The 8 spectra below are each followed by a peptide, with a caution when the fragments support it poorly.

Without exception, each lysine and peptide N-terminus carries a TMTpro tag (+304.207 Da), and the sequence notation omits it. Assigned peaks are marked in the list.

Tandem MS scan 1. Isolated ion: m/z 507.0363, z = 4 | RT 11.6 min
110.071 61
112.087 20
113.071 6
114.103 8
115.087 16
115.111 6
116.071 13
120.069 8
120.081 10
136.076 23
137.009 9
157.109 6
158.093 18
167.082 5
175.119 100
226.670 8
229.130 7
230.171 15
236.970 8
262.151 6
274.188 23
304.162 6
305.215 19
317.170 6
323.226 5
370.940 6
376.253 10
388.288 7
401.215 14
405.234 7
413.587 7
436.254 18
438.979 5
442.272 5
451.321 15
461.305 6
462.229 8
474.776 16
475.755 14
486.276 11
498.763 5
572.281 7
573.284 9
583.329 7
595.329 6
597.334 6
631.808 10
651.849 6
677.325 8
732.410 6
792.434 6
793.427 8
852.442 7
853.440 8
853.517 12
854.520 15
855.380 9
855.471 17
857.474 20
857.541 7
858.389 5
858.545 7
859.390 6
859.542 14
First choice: unidentified

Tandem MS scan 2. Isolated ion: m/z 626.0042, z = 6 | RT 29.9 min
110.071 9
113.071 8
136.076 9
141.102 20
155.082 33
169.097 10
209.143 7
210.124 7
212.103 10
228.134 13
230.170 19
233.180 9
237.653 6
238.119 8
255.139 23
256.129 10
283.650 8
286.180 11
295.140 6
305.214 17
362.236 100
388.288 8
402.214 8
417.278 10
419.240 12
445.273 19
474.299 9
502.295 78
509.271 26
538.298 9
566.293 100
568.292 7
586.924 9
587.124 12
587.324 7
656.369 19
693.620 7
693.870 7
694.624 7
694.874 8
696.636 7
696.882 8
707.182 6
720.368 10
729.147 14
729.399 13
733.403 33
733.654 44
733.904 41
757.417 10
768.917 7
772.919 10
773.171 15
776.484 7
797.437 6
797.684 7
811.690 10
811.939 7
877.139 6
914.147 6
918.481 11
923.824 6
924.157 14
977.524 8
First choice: no peptide assigned

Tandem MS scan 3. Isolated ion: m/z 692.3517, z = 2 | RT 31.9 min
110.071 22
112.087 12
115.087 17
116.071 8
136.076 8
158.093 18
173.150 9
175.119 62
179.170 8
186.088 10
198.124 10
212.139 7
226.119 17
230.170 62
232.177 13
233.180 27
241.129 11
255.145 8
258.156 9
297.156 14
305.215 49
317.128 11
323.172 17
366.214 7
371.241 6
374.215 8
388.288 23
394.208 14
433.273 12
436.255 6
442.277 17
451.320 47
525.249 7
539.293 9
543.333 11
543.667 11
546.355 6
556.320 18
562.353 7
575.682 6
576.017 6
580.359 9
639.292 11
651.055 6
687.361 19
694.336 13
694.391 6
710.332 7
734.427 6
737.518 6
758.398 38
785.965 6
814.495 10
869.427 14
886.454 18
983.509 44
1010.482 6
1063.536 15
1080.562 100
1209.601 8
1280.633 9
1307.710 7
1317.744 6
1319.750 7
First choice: unassigned

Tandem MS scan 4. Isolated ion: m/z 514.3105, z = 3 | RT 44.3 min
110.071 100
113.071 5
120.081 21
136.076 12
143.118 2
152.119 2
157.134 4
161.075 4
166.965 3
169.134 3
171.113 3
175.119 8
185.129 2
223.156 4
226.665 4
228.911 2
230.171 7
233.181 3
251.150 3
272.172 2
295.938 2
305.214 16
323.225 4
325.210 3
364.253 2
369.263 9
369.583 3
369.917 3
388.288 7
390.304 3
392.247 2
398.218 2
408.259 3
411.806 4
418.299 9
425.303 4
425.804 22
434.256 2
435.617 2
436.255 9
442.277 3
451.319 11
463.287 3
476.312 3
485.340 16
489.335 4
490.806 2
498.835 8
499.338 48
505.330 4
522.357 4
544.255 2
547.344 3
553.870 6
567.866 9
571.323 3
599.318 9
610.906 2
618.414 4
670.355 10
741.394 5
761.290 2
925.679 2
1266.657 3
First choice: none found

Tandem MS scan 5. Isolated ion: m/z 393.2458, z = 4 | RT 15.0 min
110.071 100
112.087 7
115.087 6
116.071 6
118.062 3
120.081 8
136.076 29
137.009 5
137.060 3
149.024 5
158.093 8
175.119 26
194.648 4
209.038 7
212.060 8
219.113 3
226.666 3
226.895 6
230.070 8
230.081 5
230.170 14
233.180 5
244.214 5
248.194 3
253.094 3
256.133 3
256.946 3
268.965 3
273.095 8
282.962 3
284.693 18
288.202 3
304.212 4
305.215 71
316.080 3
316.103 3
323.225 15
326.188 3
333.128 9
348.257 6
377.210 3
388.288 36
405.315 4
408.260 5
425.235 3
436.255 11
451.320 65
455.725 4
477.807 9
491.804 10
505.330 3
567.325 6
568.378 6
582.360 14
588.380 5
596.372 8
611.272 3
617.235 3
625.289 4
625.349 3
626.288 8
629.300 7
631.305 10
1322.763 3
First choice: none found

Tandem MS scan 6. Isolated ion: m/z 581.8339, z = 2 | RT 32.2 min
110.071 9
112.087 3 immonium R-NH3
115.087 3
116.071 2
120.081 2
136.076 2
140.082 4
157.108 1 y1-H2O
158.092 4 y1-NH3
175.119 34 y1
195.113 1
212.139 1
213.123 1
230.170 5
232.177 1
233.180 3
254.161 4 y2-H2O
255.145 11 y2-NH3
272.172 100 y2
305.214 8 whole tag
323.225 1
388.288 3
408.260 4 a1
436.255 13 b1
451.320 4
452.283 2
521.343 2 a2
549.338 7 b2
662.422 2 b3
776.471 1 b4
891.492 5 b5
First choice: MIINDPR
Reliability: 0.90
Molecular formula: C44[13C]7H88N12[15N]2O14S
Mass error: +2.7 ppm
Cleavages seen: 6 of 6
Order taken from the database: none

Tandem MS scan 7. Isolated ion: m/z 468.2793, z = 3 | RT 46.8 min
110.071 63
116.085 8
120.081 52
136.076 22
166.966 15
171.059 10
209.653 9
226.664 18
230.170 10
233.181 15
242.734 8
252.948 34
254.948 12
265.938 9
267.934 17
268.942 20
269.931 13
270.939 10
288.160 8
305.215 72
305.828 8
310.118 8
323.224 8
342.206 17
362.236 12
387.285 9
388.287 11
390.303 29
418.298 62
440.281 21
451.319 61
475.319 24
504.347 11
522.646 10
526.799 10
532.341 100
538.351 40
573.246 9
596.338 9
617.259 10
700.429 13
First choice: no confident match

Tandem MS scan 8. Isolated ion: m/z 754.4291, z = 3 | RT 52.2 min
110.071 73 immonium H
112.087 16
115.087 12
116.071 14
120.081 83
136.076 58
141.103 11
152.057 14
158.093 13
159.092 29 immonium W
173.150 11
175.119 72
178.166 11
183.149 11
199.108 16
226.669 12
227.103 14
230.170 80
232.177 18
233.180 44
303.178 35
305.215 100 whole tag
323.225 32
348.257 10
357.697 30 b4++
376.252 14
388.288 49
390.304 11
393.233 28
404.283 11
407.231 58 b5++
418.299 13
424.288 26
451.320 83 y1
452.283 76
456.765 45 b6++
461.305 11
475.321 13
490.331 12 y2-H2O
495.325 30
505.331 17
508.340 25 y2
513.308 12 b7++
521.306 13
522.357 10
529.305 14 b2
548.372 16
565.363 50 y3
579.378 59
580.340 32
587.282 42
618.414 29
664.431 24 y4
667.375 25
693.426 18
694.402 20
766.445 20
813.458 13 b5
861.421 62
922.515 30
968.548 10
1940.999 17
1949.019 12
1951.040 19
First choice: SHQGVVIASDWLVGGK
Reliability: 0.95
Molecular formula: C90[13C]14H167N23[15N]4O28
Mass error: -7.5 ppm
Cleavages seen: 9 of 15
Order taken from the database: S1-H2, Q3-G4, A8-L12

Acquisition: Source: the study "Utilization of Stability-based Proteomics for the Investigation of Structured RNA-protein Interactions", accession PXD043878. Sample species: Homo sapiens. Sample details: strain: LNCaP; material: nuclear lysate. The digesting enzyme was trypsin. Setup: Orbitrap Exploris 480, HCD.